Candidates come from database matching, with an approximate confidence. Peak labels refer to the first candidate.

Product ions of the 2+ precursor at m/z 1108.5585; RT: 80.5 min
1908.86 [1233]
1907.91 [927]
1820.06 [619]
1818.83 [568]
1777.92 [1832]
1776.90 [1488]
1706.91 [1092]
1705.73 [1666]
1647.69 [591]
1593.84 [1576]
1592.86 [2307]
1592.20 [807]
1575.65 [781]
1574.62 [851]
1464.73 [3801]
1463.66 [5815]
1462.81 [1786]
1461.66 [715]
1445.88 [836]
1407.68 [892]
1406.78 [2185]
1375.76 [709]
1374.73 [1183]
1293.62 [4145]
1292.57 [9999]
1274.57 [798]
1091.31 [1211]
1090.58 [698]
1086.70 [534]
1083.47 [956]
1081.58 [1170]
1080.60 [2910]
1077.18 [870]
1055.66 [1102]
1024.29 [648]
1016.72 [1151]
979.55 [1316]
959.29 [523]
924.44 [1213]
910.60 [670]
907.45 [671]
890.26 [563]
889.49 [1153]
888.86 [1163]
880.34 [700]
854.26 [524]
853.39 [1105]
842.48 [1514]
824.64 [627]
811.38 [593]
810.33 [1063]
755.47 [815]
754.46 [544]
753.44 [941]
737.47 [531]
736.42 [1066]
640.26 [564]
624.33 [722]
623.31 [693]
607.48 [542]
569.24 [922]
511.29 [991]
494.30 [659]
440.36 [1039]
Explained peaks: 440.36 = y4 | 569.24 = y5 | 755.47 = y6 | 842.48 = y7 | 979.55 = y8 | 1080.60 = y9 | 1292.57 = y11 | 1406.78 = y12 | 1463.66 = y13 | 1592.86 = y14 | 1705.73 = y15 | 853.39 = y15(2+) | 1818.83 = y16 | 1016.72 = y18(2+) | 511.29 = b5 | 624.33 = b6 | 753.44 = b7 | 810.33 = b8 | 924.44 = b9 | 1374.73 = b13 | 1461.66 = b14 | 1647.69 = b15 | 1776.90 = b16 | 1907.91 = b17 | 1274.57 = y11-H2O | 494.30 = b5-NH3 | 607.48 = b6-NH3 | 736.42 = b7-NH3 | 907.45 = b9-NH3 | 754.46 = b7 iso1 | 811.38 = b8 iso1 | 1081.58 = y9 iso1 | 1293.62 = y11 iso1 | 1375.76 = b13 iso1 | 1407.68 = y12 iso1 | 1464.73 = y13 iso1 | 1593.84 = y14 iso1 | 1706.91 = y15 iso1 | 1777.92 = b16 iso1 | 1908.86 = b17 iso1
Top candidate: AINVLLEGNPDTHSWEMVGK(+6) (0.99)
Modifications: a heavy SILAC label on K20 | Calculated monoisotopic mass: 2215.1039 Da | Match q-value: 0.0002

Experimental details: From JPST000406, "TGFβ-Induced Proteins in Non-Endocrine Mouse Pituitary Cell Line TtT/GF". Material from Mus musculus was analysed. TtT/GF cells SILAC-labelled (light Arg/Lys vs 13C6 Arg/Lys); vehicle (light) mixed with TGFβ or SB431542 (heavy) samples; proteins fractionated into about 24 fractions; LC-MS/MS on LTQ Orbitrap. Sample details: strain: TtT/GF; material: cultured cells; silac mix: vehicle (light) and TGFβ (heavy); fraction: fraction 5. The digesting enzyme was trypsin. The instrument was LTQ Orbitrap. Fragments were measured at unit resolution, so match them within 0.5 m/z.